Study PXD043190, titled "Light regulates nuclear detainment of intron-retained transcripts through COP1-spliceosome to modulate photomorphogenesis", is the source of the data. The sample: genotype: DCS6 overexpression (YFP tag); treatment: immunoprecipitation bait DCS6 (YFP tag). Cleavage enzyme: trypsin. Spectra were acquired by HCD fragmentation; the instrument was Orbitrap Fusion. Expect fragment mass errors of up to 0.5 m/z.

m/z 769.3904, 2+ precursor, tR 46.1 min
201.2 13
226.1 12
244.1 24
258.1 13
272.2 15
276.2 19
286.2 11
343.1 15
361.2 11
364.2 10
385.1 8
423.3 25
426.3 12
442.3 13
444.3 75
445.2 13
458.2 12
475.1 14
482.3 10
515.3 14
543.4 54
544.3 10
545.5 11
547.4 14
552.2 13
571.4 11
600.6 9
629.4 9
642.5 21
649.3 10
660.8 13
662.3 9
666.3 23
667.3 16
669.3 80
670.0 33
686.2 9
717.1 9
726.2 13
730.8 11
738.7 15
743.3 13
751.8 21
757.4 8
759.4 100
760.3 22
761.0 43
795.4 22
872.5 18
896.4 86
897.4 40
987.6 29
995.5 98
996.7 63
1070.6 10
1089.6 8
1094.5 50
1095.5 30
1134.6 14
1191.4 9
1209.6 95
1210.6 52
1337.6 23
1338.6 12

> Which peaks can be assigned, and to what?
276.2 is y2 +EK | 423.3 is y3 +F | 552.2 is y4 +E | 666.3 is y5 +N | 795.4 is y6 +E | 896.4 is y7 +T | 995.5 is y8 +V | 1094.5 is y9 +V | 1209.6 is y10 +D | 1337.6 is y11 +K | 669.3 is y11²⁺ | 201.2 is b2 +SL | 444.3 is b4 +KD | 543.4 is b5 +V | 642.5 is b6 +V | 872.5 is b8 +TE | 258.1 is y2-H2O | 649.3 is y5-NH3 | 426.3 is b4-H2O | 515.3 is a5 | 445.2 is b4 13C | 544.3 is b5 13C | 897.4 is y7 13C | 996.7 is y8 13C | 1095.5 is y9 13C | 1210.6 is y10 13C | 1338.6 is y11 13C

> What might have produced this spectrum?
  SLKDVVTENEFEK (almost certain, 99%)

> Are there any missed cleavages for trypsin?
1: after K3.

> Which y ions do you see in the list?
y2, y3, y4, y5, y6, y7, y8, y9, y10 and y11.

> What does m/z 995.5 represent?
Assignment for m/z 995.5: y8, i.e. the last 8 residues (VTENEFEK), charge 1+.